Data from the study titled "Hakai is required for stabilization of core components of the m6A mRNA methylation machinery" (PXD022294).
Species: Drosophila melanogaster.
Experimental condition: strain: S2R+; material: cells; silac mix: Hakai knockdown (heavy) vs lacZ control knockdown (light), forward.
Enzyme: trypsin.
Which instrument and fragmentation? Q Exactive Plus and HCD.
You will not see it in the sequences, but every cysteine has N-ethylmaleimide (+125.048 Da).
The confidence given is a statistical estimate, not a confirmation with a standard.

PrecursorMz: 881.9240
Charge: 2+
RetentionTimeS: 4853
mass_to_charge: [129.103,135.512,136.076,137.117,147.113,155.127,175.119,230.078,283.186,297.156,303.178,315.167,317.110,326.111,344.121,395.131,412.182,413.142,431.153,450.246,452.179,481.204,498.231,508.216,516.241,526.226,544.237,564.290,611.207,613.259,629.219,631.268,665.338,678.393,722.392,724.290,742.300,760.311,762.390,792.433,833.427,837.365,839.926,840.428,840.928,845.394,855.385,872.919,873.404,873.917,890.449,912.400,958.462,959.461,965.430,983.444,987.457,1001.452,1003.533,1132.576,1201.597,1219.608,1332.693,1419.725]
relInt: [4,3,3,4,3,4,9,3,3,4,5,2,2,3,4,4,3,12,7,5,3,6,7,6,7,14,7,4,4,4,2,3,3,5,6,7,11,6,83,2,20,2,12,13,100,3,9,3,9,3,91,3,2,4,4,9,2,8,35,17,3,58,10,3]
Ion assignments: 175.12 y1, 230.08 b3, 303.18 y2, 315.17 int. GGSI, 317.11 int. DGGS, 326.11 b5-H2O, 344.12 b5, 413.14 b6-H2O, 431.15 b6, 450.25 y3, 516.24 a7, 526.23 b7-H2O, 544.24 b7, 564.29 y4, 613.26 b8-H2O, 631.27 b8, 665.34 y5, 742.30 b9-H2O, 760.31 b9, 762.39 y6, 833.43 y7, 855.39 b10-H2O, 872.92 p-H2O²⁺, 873.40 b10, 890.45 y8, 912.40 b11-H2O, 983.44 b12-H2O, 1001.45 b12, 1003.53 y9, 1132.58 y10, 1201.60 y11-H2O, 1219.61 y11, 1332.69 y12, 1419.73 y13
Call: GGDGGSISEIGAPTNFQR (almost certain, 99%)
Chemical formula: C73H115N23O28; Precursor error: +3.0 ppm; Bonds covered: 14 of 17; Taxon: Drosophila melanogaster